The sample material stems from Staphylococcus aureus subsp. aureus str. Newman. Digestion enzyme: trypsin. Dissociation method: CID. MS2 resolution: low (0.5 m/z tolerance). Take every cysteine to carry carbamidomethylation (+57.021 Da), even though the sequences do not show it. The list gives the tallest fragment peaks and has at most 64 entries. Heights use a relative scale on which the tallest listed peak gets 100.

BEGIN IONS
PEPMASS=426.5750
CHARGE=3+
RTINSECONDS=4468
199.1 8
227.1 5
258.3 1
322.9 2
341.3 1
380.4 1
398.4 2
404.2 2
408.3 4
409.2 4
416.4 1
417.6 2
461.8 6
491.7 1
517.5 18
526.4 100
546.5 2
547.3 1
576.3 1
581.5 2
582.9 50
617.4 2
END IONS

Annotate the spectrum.
y8++ 526.4; y9++ 582.9; y8-H2O++ 517.5; a2 199.1; y7++ 461.8; b2 227.1; y5++ 322.9

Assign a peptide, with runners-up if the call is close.
ILEYDEVLRK - firm

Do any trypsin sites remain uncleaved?
Uncut after R9; total 1.

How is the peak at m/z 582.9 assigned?
Peak at m/z 582.9, assigned y9++: the last 9 residues (LEYDEVLRK), charge 2+.

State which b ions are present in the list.
b2.

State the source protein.
Protein translocase subunit SecA 1 (secA1, A6QF62), residues 602 to 611.